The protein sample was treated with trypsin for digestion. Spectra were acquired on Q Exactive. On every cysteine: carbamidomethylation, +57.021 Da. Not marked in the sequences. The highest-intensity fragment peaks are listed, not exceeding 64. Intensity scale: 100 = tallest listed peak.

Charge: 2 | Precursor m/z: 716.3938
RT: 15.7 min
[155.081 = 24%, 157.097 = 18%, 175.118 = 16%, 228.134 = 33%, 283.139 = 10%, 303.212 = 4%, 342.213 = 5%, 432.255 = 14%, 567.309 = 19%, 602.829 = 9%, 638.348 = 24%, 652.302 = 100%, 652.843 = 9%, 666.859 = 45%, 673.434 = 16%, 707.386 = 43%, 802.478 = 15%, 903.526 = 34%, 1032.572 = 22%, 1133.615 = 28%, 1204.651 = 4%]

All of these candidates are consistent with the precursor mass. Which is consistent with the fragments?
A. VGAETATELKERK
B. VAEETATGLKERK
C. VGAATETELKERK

C: VGAATETELKERK. b and y ions that find a matching peak: 11 for A, 4 for B and 14 for C.

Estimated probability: 0.99
Fragment matches: 157.097 b(2) | 228.134 b(3) | 303.212 y(2) | 432.255 y(3) | 567.309 y(9)²⁺ | 602.829 y(10)²⁺ | 638.348 y(11)²⁺ | 666.859 y(12)²⁺ | 673.434 y(5) | 707.386 precursor-H2O²⁺ | 802.478 y(6) | 903.526 y(7) | 1032.572 y(8) | 1133.615 y(9) | 1204.651 y(10)